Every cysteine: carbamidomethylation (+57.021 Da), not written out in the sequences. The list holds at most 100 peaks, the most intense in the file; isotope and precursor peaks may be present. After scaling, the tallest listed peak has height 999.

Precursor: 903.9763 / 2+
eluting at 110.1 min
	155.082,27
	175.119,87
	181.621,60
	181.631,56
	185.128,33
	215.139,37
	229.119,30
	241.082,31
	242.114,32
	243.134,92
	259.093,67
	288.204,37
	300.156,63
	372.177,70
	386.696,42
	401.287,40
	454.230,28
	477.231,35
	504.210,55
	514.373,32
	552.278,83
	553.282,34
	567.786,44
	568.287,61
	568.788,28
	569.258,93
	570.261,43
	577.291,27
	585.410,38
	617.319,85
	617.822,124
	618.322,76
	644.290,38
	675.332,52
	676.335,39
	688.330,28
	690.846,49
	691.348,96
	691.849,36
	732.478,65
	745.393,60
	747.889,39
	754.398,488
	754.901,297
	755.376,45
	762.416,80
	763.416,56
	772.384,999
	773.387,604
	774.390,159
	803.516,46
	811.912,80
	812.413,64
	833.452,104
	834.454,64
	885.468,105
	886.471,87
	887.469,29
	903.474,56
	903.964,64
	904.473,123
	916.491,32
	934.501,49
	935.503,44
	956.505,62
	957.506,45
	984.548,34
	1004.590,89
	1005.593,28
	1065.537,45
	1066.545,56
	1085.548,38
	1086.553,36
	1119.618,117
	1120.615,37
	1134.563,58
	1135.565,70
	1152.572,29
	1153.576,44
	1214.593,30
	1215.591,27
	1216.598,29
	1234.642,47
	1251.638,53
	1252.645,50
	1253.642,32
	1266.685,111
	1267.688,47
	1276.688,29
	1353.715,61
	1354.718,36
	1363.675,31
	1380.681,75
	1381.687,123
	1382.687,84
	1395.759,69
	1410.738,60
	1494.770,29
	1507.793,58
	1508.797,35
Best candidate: LADPGSFDSNAFALLLR
Probability correct: 0.99
Other possibilities: nothing close
Theoretical neutral mass: 1805.9312 Da; Precursor mass error: +3.8 ppm; Cleavages seen: 14 of 16; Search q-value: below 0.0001; Species: Cricetulus griseus
Peak assignments: 175.119 -> y1 | 185.128 -> b2 | 242.114 -> internal PGS | 288.204 -> y2 | 300.156 -> b3 | 401.287 -> y3 | 454.230 -> b5 | 504.210 -> internal PGSFD | 514.373 -> y4 | 585.410 -> y5 | 688.330 -> b7 | 732.478 -> y6 | 745.393 -> y14-H2O²⁺ | 754.398 -> y14²⁺ | 754.901 -> y14²⁺ 13C | 803.516 -> y7 | 811.912 -> y15²⁺ | 812.413 -> y15²⁺ 13C | 1004.590 -> y9 | 1005.593 -> y9 13C | 1119.618 -> y10 | 1120.615 -> y10 13C | 1266.685 -> y11 | 1267.688 -> y11 13C | 1353.715 -> y12 | 1354.718 -> y12 13C | 1410.738 -> y13 | 1507.793 -> y14 | 1508.797 -> y14 13C

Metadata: Origin (species): Cricetulus griseus. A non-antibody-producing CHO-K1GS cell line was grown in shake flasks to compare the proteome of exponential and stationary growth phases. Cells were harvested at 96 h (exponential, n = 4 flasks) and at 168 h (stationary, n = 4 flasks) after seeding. Experimental condition: strain: CHO-K1GS (non-antibody producing); material: cell pellet; medium: CD FortiCHO with 4 mM L-glutamine; treatment: cycloheximide before harvest; dose: 100 µg/ml for 5 min; time: 96 h (exponential phase). For digestion, trypsin was used. Measured on Orbitrap Eclipse (HCD).